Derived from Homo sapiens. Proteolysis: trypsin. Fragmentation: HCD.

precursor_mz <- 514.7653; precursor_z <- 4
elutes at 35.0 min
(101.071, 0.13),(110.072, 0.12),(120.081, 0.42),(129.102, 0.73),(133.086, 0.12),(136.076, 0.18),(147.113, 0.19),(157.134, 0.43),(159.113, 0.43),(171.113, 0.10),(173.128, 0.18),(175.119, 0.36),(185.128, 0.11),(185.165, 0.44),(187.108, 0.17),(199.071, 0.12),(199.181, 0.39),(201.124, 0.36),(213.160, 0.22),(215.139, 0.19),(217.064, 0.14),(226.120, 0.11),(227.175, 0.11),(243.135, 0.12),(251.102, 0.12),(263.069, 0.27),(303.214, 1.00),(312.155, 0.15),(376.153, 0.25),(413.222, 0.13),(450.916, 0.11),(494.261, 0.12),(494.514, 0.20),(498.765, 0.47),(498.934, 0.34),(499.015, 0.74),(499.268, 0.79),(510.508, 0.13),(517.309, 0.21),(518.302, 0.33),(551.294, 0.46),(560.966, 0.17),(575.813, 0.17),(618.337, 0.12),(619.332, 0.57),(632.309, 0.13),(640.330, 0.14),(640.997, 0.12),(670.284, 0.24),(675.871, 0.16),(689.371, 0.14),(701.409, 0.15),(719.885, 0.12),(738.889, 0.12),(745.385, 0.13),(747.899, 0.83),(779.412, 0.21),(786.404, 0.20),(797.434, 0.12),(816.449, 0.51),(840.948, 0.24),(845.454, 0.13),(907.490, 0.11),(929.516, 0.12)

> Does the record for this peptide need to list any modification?
Yes, the following: oxidation on M1.

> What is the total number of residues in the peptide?
Residues: 18.

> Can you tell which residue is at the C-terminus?
Arginine, symbol R.

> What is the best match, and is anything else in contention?
M(+15.99)DLSVGSLSDKKFDVDKR (99%)

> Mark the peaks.
immonium F 120.081
y1 175.119
b2-CH4SO 199.071
b2 263.069
y2 303.214
b3-CH4SO 312.155
b3 376.153
y10³⁺ 413.222
y11³⁺ 450.916
prec-CH4SO⁴⁺ 498.765
y13³⁺ 498.934
prec-CH4SO⁴⁺ iso1 499.015
prec-CH4SO⁴⁺ iso2 499.268
prec-NH3⁴⁺ 510.508
y4 517.309
y8²⁺ 518.302
y15³⁺ 560.966
y9²⁺ 575.813
y10²⁺ 619.332
y11²⁺ 675.871
y13-H2O²⁺ 738.889
y13²⁺ 747.899
y6 779.412
y14²⁺ 797.434
y15²⁺ 840.948
y7 907.490

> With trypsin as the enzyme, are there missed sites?
3 missed, following K11, K12 and K17.

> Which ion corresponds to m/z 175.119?
m/z 175.119 corresponds to y1, i.e. the last residue (R), charge 1+.

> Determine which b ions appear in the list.
b2 and b3.

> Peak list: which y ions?
y1, y2, y4, y6, y7, y8, y9, y10, y11, y13, y14 and y15.